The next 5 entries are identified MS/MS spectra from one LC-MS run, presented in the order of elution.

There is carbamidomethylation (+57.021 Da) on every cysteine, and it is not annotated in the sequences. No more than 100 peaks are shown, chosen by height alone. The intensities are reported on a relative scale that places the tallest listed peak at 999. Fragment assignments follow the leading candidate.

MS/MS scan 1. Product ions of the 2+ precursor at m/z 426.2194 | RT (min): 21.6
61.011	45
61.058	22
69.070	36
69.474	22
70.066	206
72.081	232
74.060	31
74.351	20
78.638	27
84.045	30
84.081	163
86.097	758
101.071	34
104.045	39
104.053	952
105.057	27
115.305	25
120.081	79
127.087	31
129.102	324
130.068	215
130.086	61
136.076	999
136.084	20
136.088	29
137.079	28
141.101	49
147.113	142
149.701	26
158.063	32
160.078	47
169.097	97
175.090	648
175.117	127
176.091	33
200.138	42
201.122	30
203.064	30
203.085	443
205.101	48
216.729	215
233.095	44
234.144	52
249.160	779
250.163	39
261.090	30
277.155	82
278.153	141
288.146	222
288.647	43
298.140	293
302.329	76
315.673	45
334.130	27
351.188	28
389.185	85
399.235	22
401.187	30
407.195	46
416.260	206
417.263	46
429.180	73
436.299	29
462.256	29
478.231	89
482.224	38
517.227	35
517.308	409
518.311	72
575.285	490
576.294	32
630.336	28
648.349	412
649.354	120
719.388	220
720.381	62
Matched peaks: y1 +K at 147.113, y2 +M at 278.153, y3 +E at 407.195, y4 +A at 478.231, y5 +P at 575.285, y5(2+) at 288.146, b2 +YL at 277.155, y1-H2O at 129.102, y1-NH3 at 130.086, y3-H2O at 389.185, a2 at 249.160, PA-CO internal at 141.101, PA internal at 169.097, EM-CO internal at 233.095, EM internal at 261.090, PAE internal at 298.140, PAEM internal at 429.180, immonium P at 70.066, immonium E-H2O at 84.045, immonium K-NH3 at 84.081, immonium L/I at 86.097, immonium M at 104.053, immonium Y at 136.076, immonium M M+1 at 105.057, immonium Y M+1 at 137.079, a2 M+1 at 250.163, y5(2+) M+1 at 288.647, y5 M+1 at 576.294
Possible sequences:
  YLPAEMK [very strong, 99%]
Error: -1.9 ppm
Measured neutral mass: 850.424 Da
Order not shown by the fragments: Y1-L2
Likely co-fragmented peptide: MAMTGAIR, 2+, precursor 425.72. Ions: y1 at 175.117, b2 at 203.085, y4 at 416.260, y5 at 517.308, y6 at 648.349, y7 at 719.388

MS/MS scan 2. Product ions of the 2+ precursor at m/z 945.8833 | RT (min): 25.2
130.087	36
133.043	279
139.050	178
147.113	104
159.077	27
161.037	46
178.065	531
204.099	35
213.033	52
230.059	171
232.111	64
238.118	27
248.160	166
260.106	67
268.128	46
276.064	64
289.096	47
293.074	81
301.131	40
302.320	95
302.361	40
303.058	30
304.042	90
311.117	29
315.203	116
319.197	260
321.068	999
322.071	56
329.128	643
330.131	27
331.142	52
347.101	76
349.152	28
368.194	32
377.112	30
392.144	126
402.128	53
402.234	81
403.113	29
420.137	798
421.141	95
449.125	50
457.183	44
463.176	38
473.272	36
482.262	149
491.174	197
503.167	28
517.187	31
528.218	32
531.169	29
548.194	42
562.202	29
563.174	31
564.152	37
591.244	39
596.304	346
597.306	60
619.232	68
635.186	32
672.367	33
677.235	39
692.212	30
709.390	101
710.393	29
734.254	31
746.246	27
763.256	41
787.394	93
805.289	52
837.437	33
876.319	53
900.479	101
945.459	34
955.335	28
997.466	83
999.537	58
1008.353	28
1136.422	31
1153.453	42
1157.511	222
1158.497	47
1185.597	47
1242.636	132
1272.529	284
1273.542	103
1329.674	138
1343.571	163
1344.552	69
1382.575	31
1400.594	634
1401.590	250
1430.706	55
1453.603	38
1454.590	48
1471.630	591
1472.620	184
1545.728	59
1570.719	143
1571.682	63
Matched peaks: y1 +K at 147.113, y2 +T at 248.160, y3 +A at 319.197, y4 +Y at 482.262, y5 +N at 596.304, y6 +I at 709.390, y7 +Q at 837.437, y9 +CC at 1157.511, y10 +D at 1272.529, y11 +A at 1343.571, y12 +G at 1400.594, y13 +A at 1471.630, b2 +CC at 321.068, b3 +V at 420.137, b4 +A at 491.174, b5 +G at 548.194, b6 +A at 619.232, b7 +D at 734.254, y1-NH3 at 130.087, y12-H2O at 1382.575, y13-NH3 at 1454.590, b2-H2O at 303.058, b3-H2O at 402.128, a1 at 133.043, a2 at 293.074, a3 at 392.144, a4 at 463.176, CV-CO internal at 232.111, CV internal at 260.106, DC internal at 276.064, CQ internal at 289.096, CVA internal at 331.142, ADC internal at 347.101, NYA internal at 349.152, CCQ internal at 449.125, DCCQ internal at 564.152, b2 M+1 at 322.071, b3 M+1 at 421.141, y5 M+1 at 597.306, y6 M+1 at 710.393, y10 M+1 at 1273.542, y12 M+1 at 1401.590
Possible sequences:
  CCVAGADCCQINYATK [very strong, 99%]
Error: -0.4 ppm
Measured neutral mass: 1889.752 Da
Order not shown by the fragments: none

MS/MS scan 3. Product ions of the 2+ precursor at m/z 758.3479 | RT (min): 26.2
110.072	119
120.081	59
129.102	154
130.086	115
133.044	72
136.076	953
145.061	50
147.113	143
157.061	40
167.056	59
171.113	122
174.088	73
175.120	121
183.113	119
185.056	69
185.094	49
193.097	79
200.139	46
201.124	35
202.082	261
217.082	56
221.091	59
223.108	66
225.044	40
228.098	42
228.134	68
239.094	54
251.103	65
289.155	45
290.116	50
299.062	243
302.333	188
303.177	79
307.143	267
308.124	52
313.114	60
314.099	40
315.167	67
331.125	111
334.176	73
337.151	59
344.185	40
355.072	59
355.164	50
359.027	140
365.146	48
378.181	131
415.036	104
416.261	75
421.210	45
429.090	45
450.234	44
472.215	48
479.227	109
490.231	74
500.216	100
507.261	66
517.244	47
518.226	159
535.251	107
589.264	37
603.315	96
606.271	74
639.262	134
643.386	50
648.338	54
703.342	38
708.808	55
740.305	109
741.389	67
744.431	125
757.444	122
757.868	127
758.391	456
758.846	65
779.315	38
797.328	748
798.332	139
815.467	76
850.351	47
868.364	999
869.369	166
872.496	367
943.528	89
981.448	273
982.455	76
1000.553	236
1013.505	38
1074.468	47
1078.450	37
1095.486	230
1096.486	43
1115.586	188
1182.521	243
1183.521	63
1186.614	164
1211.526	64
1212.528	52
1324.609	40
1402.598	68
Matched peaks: y1 +K at 147.113, y2 +C at 307.143, y3 +A at 378.181, y4 +T at 479.227, y5 +C at 639.262, y6 +T at 740.305, y7 +G at 797.328, y8 +A at 868.364, y9 +L at 981.448, y10 +N at 1095.486, y11 +S at 1182.521, y13 +GY at 1402.598, b2 +IG at 171.113, b3 +Y at 334.176, b4 +S at 421.210, b5 +N at 535.251, b6 +L at 648.338, y1-H2O at 129.102, y1-NH3 at 130.086, y2-NH3 at 290.116, y7-H2O at 779.315, y8-H2O at 850.351, b5-H2O at 517.244, b5-NH3 at 518.226, GY-CO internal at 193.097, NL-CO internal at 200.139, GY internal at 221.091, YS-CO internal at 223.108, NL internal at 228.134, YS internal at 251.103, GYS internal at 308.124, SNL internal at 315.167, YSN internal at 365.146, immonium C(cam) at 133.044, immonium Y at 136.076, y7 M+1 at 798.332, y8 M+1 at 869.369, y9 M+1 at 982.455, y10 M+1 at 1096.486, y11 M+1 at 1183.521
Possible sequences:
  IGYSNLAGTCTACK [very strong, 99%]
Error: -3.0 ppm
Measured neutral mass: 1514.681 Da
Order not shown by the fragments: none
Likely co-fragmented peptide: NSEADGAGATNILQR, 2+, precursor 758.87. Ions: y1 at 175.120, b2 at 202.082, y2 at 303.177, b3 at 331.125, y3 at 416.261, y5 at 643.386, y6 at 744.431, y7 at 815.467, y8 at 872.496, y9 at 943.528, y10 at 1000.553, y11 at 1115.586, y12 at 1186.614

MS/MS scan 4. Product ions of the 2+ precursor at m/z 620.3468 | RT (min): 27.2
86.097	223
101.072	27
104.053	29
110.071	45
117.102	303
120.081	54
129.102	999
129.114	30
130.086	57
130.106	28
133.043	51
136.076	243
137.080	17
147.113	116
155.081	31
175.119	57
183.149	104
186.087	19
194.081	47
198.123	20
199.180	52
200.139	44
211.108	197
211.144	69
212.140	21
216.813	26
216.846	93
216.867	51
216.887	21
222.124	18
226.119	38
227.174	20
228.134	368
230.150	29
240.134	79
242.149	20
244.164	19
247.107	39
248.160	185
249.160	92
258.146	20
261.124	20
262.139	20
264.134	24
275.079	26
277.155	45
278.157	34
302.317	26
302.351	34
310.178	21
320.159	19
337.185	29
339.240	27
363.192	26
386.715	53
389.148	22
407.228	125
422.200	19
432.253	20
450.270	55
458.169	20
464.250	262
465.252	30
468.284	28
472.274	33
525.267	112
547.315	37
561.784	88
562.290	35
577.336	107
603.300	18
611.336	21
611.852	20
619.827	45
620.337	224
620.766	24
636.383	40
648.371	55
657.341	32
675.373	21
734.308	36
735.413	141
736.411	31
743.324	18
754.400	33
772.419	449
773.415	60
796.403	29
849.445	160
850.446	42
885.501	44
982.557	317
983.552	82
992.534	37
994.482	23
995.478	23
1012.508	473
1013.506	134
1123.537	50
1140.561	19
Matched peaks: y1 +K at 147.113, y2 +T at 248.160, y3 +D at 363.192, y5 +LA at 547.315, y7 +GA at 675.373, y8 +P at 772.419, y8(2+) at 386.715, y9 +L at 885.501, y10 +P at 982.557, b2 +[Acetyl]-SK at 258.146, b4 +PL at 468.284, b10 at 992.534, y1-H2O at 129.102, y1-NH3 at 130.086, y8-H2O at 754.400, b2-H2O at 240.134, b3-H2O at 337.185, b4-H2O at 450.270, a2 at 230.150, prec-H2O(2+) at 611.336, PGA internal at 226.119, GAL internal at 242.149, KPL internal at 339.240, PGALAD internal at 525.267, immonium L/I at 86.097, y1-H2O M+1 at 130.106, y10 M+1 at 983.552
Possible sequences:
  [Acetyl]-SKPLPGALADTK [strong, 90%]
Error: -6.5 ppm
Measured neutral mass: 1238.679 Da
Order not shown by the fragments: S1-K2, G6-A7, L8-A9
Likely co-fragmented peptide: VQYNSALGPYK, 2+, precursor 620.32. Ions: b2 at 228.134, y2 at 310.178, y3 at 407.228, y4 at 464.250, y5 at 577.336, y6 at 648.371, y8 at 849.445, y9 at 1012.508

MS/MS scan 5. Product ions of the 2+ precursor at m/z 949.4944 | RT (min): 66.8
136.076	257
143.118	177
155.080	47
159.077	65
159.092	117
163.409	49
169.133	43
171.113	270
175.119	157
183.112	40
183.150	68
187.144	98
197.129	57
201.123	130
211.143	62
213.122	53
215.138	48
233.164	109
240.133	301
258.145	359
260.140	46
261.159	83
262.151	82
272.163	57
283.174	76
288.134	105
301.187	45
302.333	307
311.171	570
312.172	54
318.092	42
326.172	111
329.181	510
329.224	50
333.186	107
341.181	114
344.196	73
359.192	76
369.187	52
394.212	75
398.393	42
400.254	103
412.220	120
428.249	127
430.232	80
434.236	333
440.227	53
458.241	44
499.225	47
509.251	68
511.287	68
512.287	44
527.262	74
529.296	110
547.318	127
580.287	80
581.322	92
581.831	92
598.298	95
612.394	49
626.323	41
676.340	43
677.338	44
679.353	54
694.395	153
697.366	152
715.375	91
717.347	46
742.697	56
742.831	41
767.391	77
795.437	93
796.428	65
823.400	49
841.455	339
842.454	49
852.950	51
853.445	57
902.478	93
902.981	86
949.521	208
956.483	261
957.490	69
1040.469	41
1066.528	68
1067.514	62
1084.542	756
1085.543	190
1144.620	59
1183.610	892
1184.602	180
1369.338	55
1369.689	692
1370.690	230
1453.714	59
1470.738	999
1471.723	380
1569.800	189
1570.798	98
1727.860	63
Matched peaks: y1 +R at 175.119, y2 +S at 262.151, y3 +A at 333.186, y4 +T at 434.236, y5 +I at 547.318, y7 +FF at 841.455, y8 +D at 956.483, y9 +Q at 1084.542, y10 +V at 1183.610, y11 +W at 1369.689, y12 +T at 1470.738, y13 +V at 1569.800, y15 +SA at 1727.860, b2 +AV at 171.113, b3 +S at 258.145, b4 +A at 329.181, b5 +V at 428.249, b6 +T at 529.296, b7 +W at 715.375, y9-H2O at 1066.528, y9-NH3 at 1067.514, y11-H2O(2+) at 676.340, y12-NH3 at 1453.714, b3-H2O at 240.133, b4-H2O at 311.171, b6-H2O at 511.287, b7-H2O at 697.366, b8-H2O at 796.428, a2 at 143.118, a4 at 301.187, a5 at 400.254, SA internal at 159.077, VT-H2O internal at 183.112, IT-CO internal at 187.144, IT-H2O internal at 197.129, VT internal at 201.123, IT internal at 215.138, FI-CO internal at 233.164, TW-CO internal at 260.140, FI internal at 261.159, TW internal at 288.134, SAVT internal at 359.192, AVTW internal at 458.241, immonium W at 159.092, b4-H2O M+1 at 312.172, b6-H2O M+1 at 512.287, y7 M+1 at 842.454, y8 M+1 at 957.490, y9 M+1 at 1085.543, y11 M+1 at 1370.690, y13 M+1 at 1570.798
Possible sequences:
  AVSAVTWVQDFFITASR [very strong, 99%]
Error: +0.4 ppm
Measured neutral mass: 1896.974 Da
Order not shown by the fragments: A1-V2

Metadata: The material is from Giardia duodenalis assemblage B. Proteins were subjected to digestion with trypsin. Run on Q Exactive HF, fragmented with HCD.